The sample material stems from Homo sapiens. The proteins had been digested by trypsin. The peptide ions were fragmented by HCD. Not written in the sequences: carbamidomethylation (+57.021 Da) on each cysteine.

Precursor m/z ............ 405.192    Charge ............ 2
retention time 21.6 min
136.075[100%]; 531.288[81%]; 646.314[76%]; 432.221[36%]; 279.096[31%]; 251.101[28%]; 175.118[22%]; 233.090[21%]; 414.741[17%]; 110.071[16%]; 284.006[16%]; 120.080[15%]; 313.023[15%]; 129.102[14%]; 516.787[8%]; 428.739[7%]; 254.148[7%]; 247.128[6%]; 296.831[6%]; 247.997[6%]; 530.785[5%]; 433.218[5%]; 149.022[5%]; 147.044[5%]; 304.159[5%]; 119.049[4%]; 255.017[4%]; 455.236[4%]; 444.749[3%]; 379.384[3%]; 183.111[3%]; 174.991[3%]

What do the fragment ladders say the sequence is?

Precursor m/z 405.192 at 2+ works out to 808.369 Da neutral mass.

y series, read from the C-terminus, starting from water plus a proton (19.018):
y1 175.118: +156.100 = R
y2 304.159: +129.041 = E
y3 432.221: +128.062 = Q
y4 531.288: +99.067 = V
y5 646.314: +115.026 = D
MH+ - last y ion: 163.06 = Y

Spectrum assigned to YDVQER (calc. 808.372 Da).

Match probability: 98%
Fragment ions:
175.118	y1
304.159	y2
432.221	y3
531.288	y4
646.314	y5
279.096	b2
251.101	a2
136.075	imm(Y)